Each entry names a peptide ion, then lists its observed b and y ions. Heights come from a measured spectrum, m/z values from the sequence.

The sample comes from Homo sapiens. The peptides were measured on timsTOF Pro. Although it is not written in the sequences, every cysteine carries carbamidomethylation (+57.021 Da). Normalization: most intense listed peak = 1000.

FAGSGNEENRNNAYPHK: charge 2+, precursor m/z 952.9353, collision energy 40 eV
381.22 = 1000 = y(3)+
615.32 = 306 = y(5)+
1113.55 = 286 = y(9)+
843.41 = 211 = y(7)+
284.17 = 197 = y(2)+
544.29 = 68 = y(4)+

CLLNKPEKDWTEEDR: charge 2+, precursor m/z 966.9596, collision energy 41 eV
629.34 = 1000 = b(5)+
419.19 = 410 = y(3)+
835.36 = 380 = y(6)+
274.12 = 340 = b(2)+
1304.58 = 310 = y(10)+
501.25 = 230 = b(4)+
855.44 = 230 = b(7)+
1207.52 = 200 = y(9)+

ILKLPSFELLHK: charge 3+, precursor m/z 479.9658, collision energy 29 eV
284.17 = 1000 = y(2)+
485.77 = 662 = y(8)++
355.27 = 634 = b(3)+
970.54 = 472 = y(8)+
652.44 = 380 = b(6)+
393.73 = 373 = y(6)++
639.38 = 324 = y(5)+
542.31 = 317 = y(9)++
1083.62 = 310 = y(9)+
510.34 = 303 = y(4)+
397.26 = 282 = y(3)+
606.36 = 260 = y(10)++
468.35 = 190 = b(4)+
873.48 = 190 = y(7)+
799.51 = 148 = b(7)+
565.41 = 92 = b(5)+
786.45 = 77 = y(6)+

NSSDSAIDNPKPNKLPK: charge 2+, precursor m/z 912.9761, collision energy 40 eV
675.29 = 1000 = b(7)+
491.17 = 949 = b(5)+
485.34 = 756 = y(4)+
921.59 = 731 = y(8)+
244.17 = 705 = y(2)+
696.44 = 513 = y(6)+
404.14 = 487 = b(4)+
357.25 = 282 = y(3)+
790.32 = 167 = b(8)+
562.21 = 141 = b(6)+
1035.63 = 141 = y(9)+
1150.66 = 128 = y(10)+

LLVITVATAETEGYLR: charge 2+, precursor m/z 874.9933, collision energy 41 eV
227.18 = 1000 = b(2)+
938.46 = 1000 = y(8)+
1110.54 = 845 = y(10)+
867.42 = 649 = y(7)+
540.38 = 608 = b(5)+
326.24 = 567 = b(3)+
451.27 = 557 = y(3)+
811.53 = 557 = b(8)+
1039.51 = 557 = y(9)+
637.33 = 516 = y(5)+
439.33 = 505 = b(4)+
738.38 = 443 = y(6)+
882.57 = 423 = b(9)+
508.29 = 412 = y(4)+
1310.66 = 351 = y(12)+
1423.74 = 351 = y(13)+
1209.61 = 247 = y(11)+
639.44 = 217 = b(6)+
288.20 = 206 = y(2)+
1522.81 = 206 = y(14)+
710.48 = 103 = b(7)+

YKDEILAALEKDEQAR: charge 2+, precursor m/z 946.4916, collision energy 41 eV
988.51 = 1000 = y(8)+
833.44 = 625 = b(7)+
904.48 = 625 = b(8)+
1356.75 = 583 = y(12)+
292.17 = 569 = b(2)+
618.28 = 569 = y(5)+
649.32 = 556 = b(5)+
1146.60 = 403 = b(10)+
407.19 = 333 = b(3)+
746.38 = 333 = y(6)+
762.40 = 319 = b(6)+
1130.58 = 153 = y(10)+
875.42 = 139 = y(7)+

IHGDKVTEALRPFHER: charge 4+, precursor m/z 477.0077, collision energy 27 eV
577.81 = 1000 = y(9)++
628.33 = 805 = y(10)++
513.29 = 573 = y(8)++
308.17 = 457 = b(3)+
677.86 = 451 = y(11)++
441.22 = 427 = y(3)+
477.77 = 402 = y(7)++
423.20 = 396 = b(4)+
685.34 = 396 = y(5)+
732.90 = 329 = b(13)++
650.36 = 262 = b(6)+
251.15 = 232 = b(2)+
551.29 = 189 = b(5)+
827.94 = 134 = y(14)++
588.29 = 73 = y(4)+
304.16 = 67 = y(2)+
741.91 = 67 = y(12)++

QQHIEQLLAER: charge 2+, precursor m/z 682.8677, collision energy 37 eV
394.18 = 1000 = b(3)+
858.47 = 904 = y(7)+
375.20 = 620 = y(3)+
488.28 = 556 = y(4)+
971.55 = 433 = y(8)+
304.16 = 412 = y(2)+
1108.61 = 353 = y(9)+
877.45 = 257 = b(7)+
507.27 = 246 = b(4)+
729.43 = 241 = y(6)+
601.37 = 230 = y(5)+

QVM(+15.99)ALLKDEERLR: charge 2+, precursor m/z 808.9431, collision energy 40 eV
444.30 = 1000 = y(3)+
702.39 = 731 = y(5)+
573.35 = 582 = y(4)+
1442.77 = 403 = b(12)+
945.51 = 373 = y(7)+
1173.58 = 336 = b(10)+
672.37 = 276 = b(6)+
915.50 = 179 = b(8)+
288.20 = 164 = y(2)+
1044.54 = 82 = b(9)+
800.47 = 75 = b(7)+

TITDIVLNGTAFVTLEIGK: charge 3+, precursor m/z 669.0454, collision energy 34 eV
906.53 = 1000 = y(8)+
559.34 = 794 = y(5)+
660.39 = 726 = y(6)+
625.34 = 562 = y(12)++
759.46 = 548 = y(7)+
544.30 = 425 = b(5)+
317.22 = 411 = y(3)+
431.21 = 397 = b(4)+
446.26 = 288 = y(4)+
927.51 = 151 = b(9)+

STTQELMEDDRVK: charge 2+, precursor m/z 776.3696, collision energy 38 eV
892.42 = 1000 = y(7)+
632.34 = 599 = y(5)+
547.24 = 584 = b(5)+
761.38 = 507 = y(6)+
402.28 = 472 = y(3)+
517.31 = 458 = y(4)+
791.36 = 423 = b(7)+
1005.50 = 401 = y(8)+
660.32 = 345 = b(6)+
418.19 = 275 = b(4)+
246.18 = 268 = y(2)+
1134.55 = 197 = y(9)+
1262.60 = 141 = y(10)+
1035.43 = 85 = b(9)+

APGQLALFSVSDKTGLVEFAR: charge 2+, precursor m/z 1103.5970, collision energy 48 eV
651.38 = 1000 = b(7)+
467.26 = 894 = b(5)+
1020.58 = 591 = y(9)+
892.49 = 364 = y(8)+
1555.81 = 348 = y(14)+
393.22 = 182 = y(3)+
1415.75 = 151 = b(14)+